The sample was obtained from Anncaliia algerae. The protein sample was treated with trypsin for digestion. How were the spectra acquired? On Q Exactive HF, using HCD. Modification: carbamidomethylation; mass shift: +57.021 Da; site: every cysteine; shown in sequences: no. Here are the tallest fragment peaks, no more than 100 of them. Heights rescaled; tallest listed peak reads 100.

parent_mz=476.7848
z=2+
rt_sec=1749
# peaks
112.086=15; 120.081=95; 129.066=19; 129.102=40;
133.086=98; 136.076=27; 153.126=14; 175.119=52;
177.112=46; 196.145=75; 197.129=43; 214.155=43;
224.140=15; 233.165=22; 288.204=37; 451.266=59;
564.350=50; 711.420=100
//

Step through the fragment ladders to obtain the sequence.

With a charge of 2+, the precursor at m/z 476.7848 amounts to 951.555 Da as a neutral molecule.

From the C-terminus, the y series, with water plus one proton (19.018) as its origin:
y1 175.119: +156.101 = R
y2 288.204: +113.085 = L/I
y3 451.266: +163.062 = Y
y4 564.350: +113.084 = L/I
y5 711.420: +147.070 = F
Delta mass, final y ion to intact peptide (MH+): 241.14 = tentatively L/I + Q, order unknown

Putting the steps together: (241.14 Da)FLYLR. This is not a full sequence. L = Leu or Ile.

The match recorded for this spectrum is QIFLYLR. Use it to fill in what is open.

241.14 Da is QI, whose residues add up to 241.143.
Calculated mass 951.554 Da; observed 951.555 Da.

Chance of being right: 99%
Peak labels:
112.086: imm(R-17)
120.081: imm(F)
136.076: imm(Y)
175.119: y1
214.155: a2
224.140: b2-18
288.204: y2
451.266: y3
564.350: y4
711.420: y5